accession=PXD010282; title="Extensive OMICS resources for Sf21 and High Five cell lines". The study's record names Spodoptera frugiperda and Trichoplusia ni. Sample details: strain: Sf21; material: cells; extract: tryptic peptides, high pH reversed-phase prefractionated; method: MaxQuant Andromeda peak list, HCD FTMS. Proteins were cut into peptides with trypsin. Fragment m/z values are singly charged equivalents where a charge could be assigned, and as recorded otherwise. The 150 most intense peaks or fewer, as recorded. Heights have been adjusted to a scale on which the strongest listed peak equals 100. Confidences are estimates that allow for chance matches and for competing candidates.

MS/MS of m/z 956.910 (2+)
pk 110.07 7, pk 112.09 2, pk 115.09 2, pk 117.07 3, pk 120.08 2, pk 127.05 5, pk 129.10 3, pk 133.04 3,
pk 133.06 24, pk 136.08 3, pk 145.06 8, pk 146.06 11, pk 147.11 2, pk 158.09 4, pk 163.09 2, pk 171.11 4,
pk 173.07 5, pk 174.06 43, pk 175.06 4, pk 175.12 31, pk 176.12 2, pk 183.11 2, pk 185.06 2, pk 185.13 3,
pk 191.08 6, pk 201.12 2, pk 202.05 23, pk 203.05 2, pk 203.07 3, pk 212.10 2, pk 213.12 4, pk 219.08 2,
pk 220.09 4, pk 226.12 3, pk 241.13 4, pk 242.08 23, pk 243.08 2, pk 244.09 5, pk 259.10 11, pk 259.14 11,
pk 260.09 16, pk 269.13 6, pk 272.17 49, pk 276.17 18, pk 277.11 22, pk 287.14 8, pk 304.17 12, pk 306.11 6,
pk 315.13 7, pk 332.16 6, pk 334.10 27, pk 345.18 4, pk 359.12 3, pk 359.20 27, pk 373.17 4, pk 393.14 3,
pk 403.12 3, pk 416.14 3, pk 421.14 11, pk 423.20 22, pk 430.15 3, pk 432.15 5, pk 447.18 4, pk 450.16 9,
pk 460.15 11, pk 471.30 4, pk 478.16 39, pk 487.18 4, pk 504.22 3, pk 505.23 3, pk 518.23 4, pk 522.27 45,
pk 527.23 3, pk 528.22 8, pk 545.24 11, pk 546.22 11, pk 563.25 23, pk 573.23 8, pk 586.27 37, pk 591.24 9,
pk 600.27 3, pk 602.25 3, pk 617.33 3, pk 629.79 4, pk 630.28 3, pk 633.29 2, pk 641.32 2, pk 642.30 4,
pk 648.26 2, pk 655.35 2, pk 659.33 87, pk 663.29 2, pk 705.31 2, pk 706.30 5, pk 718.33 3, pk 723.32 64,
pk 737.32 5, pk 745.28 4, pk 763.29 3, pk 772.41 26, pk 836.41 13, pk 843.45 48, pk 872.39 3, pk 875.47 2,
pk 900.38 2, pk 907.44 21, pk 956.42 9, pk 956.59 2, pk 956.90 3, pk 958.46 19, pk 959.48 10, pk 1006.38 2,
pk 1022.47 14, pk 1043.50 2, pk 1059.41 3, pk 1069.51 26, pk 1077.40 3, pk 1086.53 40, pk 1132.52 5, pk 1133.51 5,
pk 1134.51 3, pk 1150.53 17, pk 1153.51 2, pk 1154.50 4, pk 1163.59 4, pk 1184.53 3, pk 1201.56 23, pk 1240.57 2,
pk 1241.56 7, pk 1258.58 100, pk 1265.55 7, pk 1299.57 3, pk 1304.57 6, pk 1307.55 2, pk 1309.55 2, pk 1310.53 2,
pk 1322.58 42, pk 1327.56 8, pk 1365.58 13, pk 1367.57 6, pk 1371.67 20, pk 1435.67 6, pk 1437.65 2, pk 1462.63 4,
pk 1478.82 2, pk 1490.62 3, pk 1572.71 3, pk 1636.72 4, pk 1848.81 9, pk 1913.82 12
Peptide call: GSDW(diox)LGDQDAIHYM(ox)TR (90%)
Mods: dioxidation on W4 and oxidation on M14
Formula: C80H117N23O30S
Calculated mass: 1911.8057 Da
Bonds covered: 14 of 15
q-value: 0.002
Neutral mass: 1911.805 Da
Order not shown by the fragments: G1-S2
Fragment matches:
  1258.58 y11-CH4SO
  659.33 y5-CH4SO
  723.32 y5
  843.45 y7-CH4SO
  522.27 y4-CH4SO
  1322.58 y11
  1086.53 y9-CH4SO
  478.16 b4
  586.27 y4
  175.12 y1
  359.20 y3-CH4SO
  772.41 y6-CH4SO
  242.08 b3-H2O
  1201.56 y10-CH4SO
  563.25 a5
  423.20 y3
  907.44 y7
  1371.67 y12-CH4SO
  276.17 y2
  1150.53 y9
  260.09 b3
  1022.47 y8
  836.41 y6
  460.15 b4-H2O
  421.14 internal-SDW(diox)
  259.14 y2-NH3
  591.24 b5
  450.16 a4
  1327.56 b12
  145.06 b2
  573.23 b5-H2O
  1265.55 y10
  110.07 immonium H
  1435.67 y12
  1304.57 y11-H2O
  1132.52 y9-H2O
  127.05 b2-H2O
  706.30 y5-NH3
  158.09 y1-NH3
  447.18 internal-DW(diox)L
  1462.63 a13
  1636.72 y13-NH3
  745.28 b7-H2O
  403.12 internal-SDW(diox)-H2O
  1059.41 b10-H2O
  763.29 b7
  416.14 internal-GDQD
  1490.62 b13
  359.12 internal-DQD
  1077.40 b10
  117.07 a2
  136.08 immonium Y
  243.08 b3-H2O isotope
  648.26 b6
  705.31 y5-H2O
  176.12 y1 isotope
  1006.38 b9
  1310.53 b12-NH3
  1309.55 b12-H2O
  112.09 immonium R-NH3